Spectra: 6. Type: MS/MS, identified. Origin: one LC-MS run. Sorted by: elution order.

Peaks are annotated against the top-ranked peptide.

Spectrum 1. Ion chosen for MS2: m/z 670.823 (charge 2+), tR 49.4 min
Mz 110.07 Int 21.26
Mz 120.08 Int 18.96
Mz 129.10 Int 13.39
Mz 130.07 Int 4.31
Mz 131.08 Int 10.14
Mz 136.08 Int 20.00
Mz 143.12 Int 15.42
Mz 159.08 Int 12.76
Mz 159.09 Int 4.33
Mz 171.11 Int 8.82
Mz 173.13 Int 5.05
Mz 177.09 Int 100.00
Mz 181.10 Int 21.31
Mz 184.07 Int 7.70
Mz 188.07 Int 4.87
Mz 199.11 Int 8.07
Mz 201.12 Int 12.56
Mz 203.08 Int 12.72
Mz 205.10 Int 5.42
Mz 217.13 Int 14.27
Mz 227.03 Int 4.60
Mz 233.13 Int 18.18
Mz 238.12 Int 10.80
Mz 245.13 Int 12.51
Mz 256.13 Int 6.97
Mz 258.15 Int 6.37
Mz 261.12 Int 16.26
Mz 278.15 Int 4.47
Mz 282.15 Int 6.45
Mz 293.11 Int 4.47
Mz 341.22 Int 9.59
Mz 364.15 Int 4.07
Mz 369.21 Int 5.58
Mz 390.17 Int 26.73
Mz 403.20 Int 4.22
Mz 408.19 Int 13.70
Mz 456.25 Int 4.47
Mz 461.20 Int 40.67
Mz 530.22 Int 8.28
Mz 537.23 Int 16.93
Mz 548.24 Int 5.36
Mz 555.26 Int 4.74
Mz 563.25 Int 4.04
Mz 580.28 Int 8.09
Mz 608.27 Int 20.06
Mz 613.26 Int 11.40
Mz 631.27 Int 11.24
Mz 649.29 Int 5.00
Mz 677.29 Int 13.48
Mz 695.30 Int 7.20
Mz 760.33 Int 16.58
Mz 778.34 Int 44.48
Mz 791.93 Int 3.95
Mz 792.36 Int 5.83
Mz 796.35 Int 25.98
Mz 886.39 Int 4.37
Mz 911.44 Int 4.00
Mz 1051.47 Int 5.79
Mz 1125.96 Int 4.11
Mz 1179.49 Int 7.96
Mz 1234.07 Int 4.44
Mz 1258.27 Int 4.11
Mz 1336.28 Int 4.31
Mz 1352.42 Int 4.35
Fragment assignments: 120.08 is imm F, 136.08 is imm Y, 143.12 is int GI-CO, 159.08 is y2-H2O, 171.11 is int GI, 173.13 is int IS-CO, 177.09 is y2, 181.10 is int TP-H2O, 199.11 is int TP, 201.12 is int IS, 217.13 is a2, 233.13 is int PY-CO, 238.12 is int PTG-H2O, 245.13 is b2, 256.13 is int PTG, 258.15 is int GIS, 261.12 is int PY, 293.11 is int YE, 364.15 is int YEA, 369.21 is int PTGI, 390.17 is int PYE, 408.19 is b3, 456.25 is int PTGIS, 461.20 is int PYEA, 537.23 is b4, 548.24 is int PYEAS, 580.28 is a5, 608.27 is b5, 649.29 is int PYEAST, 677.29 is b6-H2O, 695.30 is b6, 778.34 is b7-H2O, 796.35 is b7, 1051.47 is b10
Matches: {"FPYEASTPTGISA": "very high, 99%"}
Modified residues: none
Molecular formula: C61H89N13O21
Monoisotopic mass: 1339.6296 Da
From protein: Lamina-associated polypeptide 2, isoforms beta/gamma (TMPO, P42167)

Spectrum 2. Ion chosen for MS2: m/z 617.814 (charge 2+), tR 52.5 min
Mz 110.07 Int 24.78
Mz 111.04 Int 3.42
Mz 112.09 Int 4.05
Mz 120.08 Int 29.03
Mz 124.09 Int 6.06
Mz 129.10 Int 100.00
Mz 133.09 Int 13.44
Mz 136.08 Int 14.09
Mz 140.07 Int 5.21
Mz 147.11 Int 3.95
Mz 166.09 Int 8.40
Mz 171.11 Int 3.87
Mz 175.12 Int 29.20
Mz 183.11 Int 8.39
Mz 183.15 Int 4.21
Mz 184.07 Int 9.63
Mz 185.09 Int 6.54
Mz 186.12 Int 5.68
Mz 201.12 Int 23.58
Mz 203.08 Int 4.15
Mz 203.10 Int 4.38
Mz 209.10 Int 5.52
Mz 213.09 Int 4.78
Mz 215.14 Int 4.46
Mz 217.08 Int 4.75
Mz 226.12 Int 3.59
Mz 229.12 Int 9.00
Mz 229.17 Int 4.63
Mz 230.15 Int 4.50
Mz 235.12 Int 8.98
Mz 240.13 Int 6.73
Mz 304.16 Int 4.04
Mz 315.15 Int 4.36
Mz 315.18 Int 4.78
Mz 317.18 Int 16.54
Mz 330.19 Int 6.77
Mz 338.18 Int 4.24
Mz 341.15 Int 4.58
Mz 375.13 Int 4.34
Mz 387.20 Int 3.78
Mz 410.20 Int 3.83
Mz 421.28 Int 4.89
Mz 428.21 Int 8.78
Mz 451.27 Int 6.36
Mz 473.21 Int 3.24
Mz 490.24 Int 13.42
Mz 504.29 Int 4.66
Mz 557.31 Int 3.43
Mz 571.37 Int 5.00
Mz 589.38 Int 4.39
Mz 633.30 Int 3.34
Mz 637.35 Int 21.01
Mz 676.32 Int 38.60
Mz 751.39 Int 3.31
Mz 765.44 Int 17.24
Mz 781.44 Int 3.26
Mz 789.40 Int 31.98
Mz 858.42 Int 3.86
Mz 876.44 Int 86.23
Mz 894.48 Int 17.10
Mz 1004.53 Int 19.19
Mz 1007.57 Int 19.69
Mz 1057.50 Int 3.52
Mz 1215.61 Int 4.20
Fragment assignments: 112.09 is imm R-NH3, 175.12 is y1, 203.10 is a2, 213.09 is b2-H2O, 304.16 is y2, 387.20 is int SLW, 428.21 is b4-H2O, 473.21 is y3-NH3, 490.24 is y3, 676.32 is y4, 789.40 is y5, 858.42 is y6-H2O, 876.44 is y6, 1004.53 is y7
Matches: {"ETKSLWWER": "very high, 99%"}
Modified residues: none
Molecular formula: C57H83N15O16
Monoisotopic mass: 1233.6142 Da
From protein: KAT8 regulatory NSL complex subunit 1-like protein (KANSL1L, A0AUZ9)
Further peaks fit a co-eluting peptide: EVLEKWIYR/2 at m/z 618.34, with 229.12 is b2, 338.18 is y2, 451.27 is y3, 637.35 is y4, 765.44 is y5, 894.48 is y6, 1007.57 is y7

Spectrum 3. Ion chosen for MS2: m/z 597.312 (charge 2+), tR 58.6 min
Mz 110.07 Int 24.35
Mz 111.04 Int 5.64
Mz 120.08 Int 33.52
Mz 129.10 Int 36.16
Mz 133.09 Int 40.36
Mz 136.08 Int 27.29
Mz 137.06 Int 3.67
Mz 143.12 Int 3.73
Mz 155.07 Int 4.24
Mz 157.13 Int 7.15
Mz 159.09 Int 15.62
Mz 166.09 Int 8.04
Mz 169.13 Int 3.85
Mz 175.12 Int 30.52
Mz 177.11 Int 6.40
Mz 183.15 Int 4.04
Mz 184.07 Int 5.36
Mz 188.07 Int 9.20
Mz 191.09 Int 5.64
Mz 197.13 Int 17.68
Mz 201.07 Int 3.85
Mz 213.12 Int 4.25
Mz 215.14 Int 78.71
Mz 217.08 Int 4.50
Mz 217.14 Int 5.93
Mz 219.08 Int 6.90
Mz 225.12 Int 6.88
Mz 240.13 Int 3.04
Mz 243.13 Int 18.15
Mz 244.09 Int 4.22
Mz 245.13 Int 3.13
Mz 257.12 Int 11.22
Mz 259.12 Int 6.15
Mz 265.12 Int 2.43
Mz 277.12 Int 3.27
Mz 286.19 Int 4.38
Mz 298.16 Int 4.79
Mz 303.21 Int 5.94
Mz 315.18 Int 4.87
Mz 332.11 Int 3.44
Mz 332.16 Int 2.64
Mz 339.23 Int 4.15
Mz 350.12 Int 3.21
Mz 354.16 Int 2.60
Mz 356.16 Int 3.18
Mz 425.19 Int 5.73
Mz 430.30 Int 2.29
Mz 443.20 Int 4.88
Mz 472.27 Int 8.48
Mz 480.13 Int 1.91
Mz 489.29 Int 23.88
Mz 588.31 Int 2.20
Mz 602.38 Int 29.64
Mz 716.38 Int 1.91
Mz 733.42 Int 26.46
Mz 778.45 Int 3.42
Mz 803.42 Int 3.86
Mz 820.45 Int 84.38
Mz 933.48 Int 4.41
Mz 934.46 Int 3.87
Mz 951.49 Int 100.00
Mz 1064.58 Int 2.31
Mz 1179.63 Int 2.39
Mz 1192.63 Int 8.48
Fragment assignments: 159.09 is imm W, 175.12 is y1, 191.09 is int MS-CO, 201.07 is int MS-H2O, 215.14 is a2, 219.08 is int MS, 225.12 is b2-H2O, 243.13 is b2, 286.19 is y2-NH3, 303.21 is y2, 315.18 is int WK, 332.11 is int MSM-H2O, 332.16 is int IMS, 350.12 is int MSM, 356.16 is b3-H2O, 443.20 is b4-H2O, 472.27 is y3-NH3, 489.29 is y3, 588.31 is precursor-H2O^2+, 602.38 is y4, 716.38 is y5-NH3, 733.42 is y5, 803.42 is y6-NH3, 820.45 is y6, 933.48 is y7-H2O, 934.46 is y7-NH3, 951.49 is y7, 1064.58 is y8
Matches: {"EIMSMIWKR": "very high, 99%"}
Modified residues: none
Molecular formula: C53H88N14O13S2
Monoisotopic mass: 1192.6097 Da
From protein: Epsin-1 (EPN1, Q9Y6I3)

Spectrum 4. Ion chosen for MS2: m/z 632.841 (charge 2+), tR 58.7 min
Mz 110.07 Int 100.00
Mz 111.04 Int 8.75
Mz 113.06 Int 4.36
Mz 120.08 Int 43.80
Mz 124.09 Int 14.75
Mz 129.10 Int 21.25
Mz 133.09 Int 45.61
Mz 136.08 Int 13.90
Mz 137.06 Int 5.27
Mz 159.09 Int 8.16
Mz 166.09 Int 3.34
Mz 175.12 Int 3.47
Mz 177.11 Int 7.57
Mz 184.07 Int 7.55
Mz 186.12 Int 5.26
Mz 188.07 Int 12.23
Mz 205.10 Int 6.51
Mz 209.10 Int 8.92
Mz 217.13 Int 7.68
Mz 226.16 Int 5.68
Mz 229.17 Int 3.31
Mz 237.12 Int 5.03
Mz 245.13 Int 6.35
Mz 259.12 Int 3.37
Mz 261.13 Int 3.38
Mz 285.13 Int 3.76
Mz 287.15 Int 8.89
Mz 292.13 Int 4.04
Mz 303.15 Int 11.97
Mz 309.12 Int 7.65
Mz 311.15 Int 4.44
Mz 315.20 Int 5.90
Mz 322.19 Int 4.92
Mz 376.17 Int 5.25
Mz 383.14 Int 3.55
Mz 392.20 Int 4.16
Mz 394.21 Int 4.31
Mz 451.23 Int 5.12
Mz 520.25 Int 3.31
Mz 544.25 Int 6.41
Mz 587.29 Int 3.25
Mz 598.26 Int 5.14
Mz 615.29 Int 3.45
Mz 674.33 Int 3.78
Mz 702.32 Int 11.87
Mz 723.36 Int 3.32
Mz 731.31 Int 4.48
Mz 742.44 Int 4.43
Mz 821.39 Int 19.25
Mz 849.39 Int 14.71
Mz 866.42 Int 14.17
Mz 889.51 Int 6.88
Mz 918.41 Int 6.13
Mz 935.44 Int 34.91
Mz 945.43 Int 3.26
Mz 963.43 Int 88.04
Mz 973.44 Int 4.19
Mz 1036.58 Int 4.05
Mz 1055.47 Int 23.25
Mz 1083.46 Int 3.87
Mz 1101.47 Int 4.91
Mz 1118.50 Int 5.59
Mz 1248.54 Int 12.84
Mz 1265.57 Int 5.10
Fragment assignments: 120.08 is imm F, 315.20 is y3, 376.17 is b3, 742.44 is y7, 889.51 is y8, 1036.58 is y9
Matches: {"MPFFLEGKPKA": "high, 90%"}
Modified residues: none
Molecular formula: C61H93N13O14S
Monoisotopic mass: 1263.6686 Da
From protein: Tudor domain-containing protein 7 (TDRD7, Q8NHU6)

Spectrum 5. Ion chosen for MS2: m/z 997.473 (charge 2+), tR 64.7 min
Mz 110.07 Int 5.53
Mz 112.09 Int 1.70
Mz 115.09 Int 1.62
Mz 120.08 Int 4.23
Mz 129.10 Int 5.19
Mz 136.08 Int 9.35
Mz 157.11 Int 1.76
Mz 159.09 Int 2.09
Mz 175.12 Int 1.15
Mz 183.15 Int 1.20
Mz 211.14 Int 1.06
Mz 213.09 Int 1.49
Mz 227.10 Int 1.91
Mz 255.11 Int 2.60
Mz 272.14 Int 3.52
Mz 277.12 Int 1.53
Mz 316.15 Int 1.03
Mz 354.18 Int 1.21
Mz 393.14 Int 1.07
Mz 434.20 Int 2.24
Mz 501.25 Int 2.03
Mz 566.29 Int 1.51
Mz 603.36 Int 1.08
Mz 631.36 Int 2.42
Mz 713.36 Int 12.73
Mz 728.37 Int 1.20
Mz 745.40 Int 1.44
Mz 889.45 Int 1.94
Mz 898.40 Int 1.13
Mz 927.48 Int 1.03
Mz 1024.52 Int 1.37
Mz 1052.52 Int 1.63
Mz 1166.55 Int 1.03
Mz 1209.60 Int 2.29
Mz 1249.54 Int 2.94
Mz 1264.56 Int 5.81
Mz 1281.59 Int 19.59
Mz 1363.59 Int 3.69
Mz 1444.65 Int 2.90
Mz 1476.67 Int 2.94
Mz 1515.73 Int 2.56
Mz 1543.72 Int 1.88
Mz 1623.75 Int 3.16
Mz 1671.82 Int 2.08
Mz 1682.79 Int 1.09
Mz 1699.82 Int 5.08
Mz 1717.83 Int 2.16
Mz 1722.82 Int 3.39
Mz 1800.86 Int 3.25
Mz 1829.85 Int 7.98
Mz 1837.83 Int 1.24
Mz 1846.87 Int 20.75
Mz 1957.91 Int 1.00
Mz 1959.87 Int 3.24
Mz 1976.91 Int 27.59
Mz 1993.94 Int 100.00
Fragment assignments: 112.09 is imm R-NH3, 120.08 is imm F, 136.08 is imm Y, 255.11 is b2-NH3, 272.14 is b2, 277.12 is y2-H2O, 354.18 is b3-NH3, 393.14 is int YND, 434.20 is y3-NH3, 501.25 is b4-NH3, 603.36 is a5, 631.36 is b5, 713.36 is y5, 728.37 is b6-NH3, 745.40 is b6, 889.45 is b8, 1024.52 is a9, 1052.52 is b9, 1166.55 is b10, 1249.54 is y10, 1264.56 is b11-NH3, 1281.59 is b11, 1363.59 is y11, 1444.65 is b12, 1476.67 is y12, 1515.73 is a13, 1543.72 is b13, 1623.75 is y13, 1671.82 is a14, 1682.79 is b14-NH3, 1699.82 is b14, 1722.82 is y14, 1837.83 is y15, 1993.94 is precursor
Matches: {"RDVFLNGSYNDYVREF": "very high, 99%"}
Modified residues: none
Molecular formula: C90H128N24O28
Monoisotopic mass: 1992.9330 Da
From protein: YTH domain-containing protein 1 (YTHDC1, Q96MU7)

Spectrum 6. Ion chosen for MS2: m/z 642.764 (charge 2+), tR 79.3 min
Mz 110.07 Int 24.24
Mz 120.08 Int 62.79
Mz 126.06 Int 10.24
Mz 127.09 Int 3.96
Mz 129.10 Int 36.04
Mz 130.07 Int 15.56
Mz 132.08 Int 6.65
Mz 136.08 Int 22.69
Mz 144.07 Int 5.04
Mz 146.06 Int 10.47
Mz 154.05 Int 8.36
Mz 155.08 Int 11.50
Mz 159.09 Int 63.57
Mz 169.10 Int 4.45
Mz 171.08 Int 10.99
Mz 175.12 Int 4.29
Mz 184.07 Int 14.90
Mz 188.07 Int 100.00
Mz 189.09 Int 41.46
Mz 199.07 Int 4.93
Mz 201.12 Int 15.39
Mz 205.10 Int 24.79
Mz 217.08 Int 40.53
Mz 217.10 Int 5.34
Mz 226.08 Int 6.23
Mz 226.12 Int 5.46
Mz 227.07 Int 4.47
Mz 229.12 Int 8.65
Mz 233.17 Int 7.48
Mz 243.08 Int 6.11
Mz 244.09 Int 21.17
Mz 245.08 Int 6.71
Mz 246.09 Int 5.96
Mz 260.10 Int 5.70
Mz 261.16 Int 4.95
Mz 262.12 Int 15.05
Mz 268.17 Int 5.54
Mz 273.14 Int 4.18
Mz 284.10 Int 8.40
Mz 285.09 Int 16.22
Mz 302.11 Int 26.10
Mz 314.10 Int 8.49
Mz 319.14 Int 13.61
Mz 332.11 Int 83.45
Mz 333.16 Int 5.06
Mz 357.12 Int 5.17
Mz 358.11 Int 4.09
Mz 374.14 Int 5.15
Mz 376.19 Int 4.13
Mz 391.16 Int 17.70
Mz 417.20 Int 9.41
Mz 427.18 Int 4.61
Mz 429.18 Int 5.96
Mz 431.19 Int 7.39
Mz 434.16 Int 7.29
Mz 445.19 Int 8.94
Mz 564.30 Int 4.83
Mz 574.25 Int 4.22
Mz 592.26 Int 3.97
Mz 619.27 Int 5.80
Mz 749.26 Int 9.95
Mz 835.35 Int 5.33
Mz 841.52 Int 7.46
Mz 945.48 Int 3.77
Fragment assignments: 120.08 is imm F, 159.09 is imm W, 189.09 is a2, 199.07 is b2-H2O, 201.12 is int DL-CO, 205.10 is y1, 217.08 is b2, 226.08 is int NE-H2O, 227.07 is int ED-H2O, 229.12 is int DL, 233.17 is int LF-CO, 244.09 is int NE, 245.08 is int ED, 246.09 is int MN, 261.16 is int LF, 262.12 is int FN, 302.11 is y2-NH3, 314.10 is b3-H2O, 319.14 is y2, 332.11 is b3, 376.19 is int DLF, 391.16 is int FNE, 417.20 is a4, 427.18 is b4-H2O, 445.19 is b4, 574.25 is b5-H2O, 592.26 is b5, 835.35 is b7
Matches: {"SEDLFNEMNW": "very high, 99%"}
Modified residues: none
Molecular formula: C56H77N13O20S
Monoisotopic mass: 1283.5129 Da
From protein: Inositol 1,4,5-trisphosphate-gated calcium channel ITPR1 (ITPR1, Q14643)

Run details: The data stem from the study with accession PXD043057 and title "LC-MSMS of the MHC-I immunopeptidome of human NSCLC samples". This one is from Homo sapiens. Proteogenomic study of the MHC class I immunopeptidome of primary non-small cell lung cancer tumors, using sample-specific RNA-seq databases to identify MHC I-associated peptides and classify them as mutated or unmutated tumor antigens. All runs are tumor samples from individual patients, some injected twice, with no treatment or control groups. Sample conditions: material: lung tumor tissue; clinical group: non-small cell lung carcinoma; extract: MHC class I immunoprecipitation (W6/32), eluted peptides. Protease treatment was omitted before the peptides were measured. Instrument for these spectra: orbitrap.